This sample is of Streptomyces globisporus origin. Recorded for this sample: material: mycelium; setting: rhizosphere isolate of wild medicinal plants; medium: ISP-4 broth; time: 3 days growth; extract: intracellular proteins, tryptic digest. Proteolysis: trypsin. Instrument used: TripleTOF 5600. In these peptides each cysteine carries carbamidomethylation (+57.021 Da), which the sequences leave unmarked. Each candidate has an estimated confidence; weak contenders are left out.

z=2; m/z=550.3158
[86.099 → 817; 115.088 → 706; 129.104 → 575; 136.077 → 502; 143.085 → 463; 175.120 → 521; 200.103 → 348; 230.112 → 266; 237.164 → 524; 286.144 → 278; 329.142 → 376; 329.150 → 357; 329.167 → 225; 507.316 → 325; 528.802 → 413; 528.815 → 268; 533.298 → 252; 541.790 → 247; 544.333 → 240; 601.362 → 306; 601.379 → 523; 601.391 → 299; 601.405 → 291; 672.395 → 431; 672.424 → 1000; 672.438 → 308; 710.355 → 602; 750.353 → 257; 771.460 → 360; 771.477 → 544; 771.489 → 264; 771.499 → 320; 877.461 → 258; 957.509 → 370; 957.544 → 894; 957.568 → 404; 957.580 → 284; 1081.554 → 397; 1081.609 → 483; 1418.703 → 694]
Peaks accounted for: 601.379 = y5, 672.424 = y6, 771.489 = y7, 957.544 = y9, 200.103 = b2, 329.142 = b3, 129.104 = y1-H2O, 115.088 = a1, 86.099 = Imm-L/I
Peptide matches:
1) [+43.0058]-VGEVAANIRK (85%)
2) another sequence or form (15%)
Formula: C46H82N16O15
Calculated monoisotopic mass: 1098.6146 Da
Matched intensity: 32%
Bond coverage: 5 of 9
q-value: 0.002
Taxon: Streptomyces globisporus
Precursor neutral mass: 1098.617 Da